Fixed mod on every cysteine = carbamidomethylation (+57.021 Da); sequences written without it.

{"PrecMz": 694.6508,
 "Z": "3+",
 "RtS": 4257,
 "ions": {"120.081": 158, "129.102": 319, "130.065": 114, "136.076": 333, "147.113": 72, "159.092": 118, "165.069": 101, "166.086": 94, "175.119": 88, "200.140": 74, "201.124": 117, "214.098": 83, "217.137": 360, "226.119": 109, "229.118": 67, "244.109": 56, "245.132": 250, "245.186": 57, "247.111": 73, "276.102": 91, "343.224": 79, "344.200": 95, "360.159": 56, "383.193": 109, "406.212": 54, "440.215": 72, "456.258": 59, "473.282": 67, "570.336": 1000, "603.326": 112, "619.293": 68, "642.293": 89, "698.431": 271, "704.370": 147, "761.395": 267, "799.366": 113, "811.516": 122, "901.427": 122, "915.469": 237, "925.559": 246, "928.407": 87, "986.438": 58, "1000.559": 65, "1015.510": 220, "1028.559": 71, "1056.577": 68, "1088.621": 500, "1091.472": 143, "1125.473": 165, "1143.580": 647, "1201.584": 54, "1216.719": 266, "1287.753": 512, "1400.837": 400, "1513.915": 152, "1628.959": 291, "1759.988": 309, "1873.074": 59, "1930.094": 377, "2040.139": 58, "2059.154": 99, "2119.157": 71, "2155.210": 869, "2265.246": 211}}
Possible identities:
1. SAAQYEDIIYETYEGMAK: 90%
PTMs: none
Monoisotopic mass: 2080.9299 Da
Explained intensity: 11%
Observed mass: 2080.931 Da
Order not shown by the fragments: S1-I9, T12-E14, G15-A17
Peak labels:
147.113	y1
406.212	y4
799.366	y7
928.407	y8
1091.472	y9
129.102	y1-H2O
200.140	y2-H2O
201.124	y2-NH3
136.076	Imm-Y
Probably mixed in: MLVM(ox)QPQGLMDIIAKYNIKPGAVAR, 4+, precursor 694.13. Ions: y1 175.119, b2 245.132, b3 344.200, y5 473.282, y6 570.336, b5 619.293, y7 698.431, y8 811.516, b8 901.427, y9 925.559, y10 1088.621, y11 1216.719, y12 1287.753, y13 1400.837, y14 1513.915, y15 1628.959, y16 1759.988, y17 1873.074, y18 1930.094, y20 2155.210

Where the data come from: The enzyme used for digestion was trypsin. Spectra from Orbitrap Exploris 480.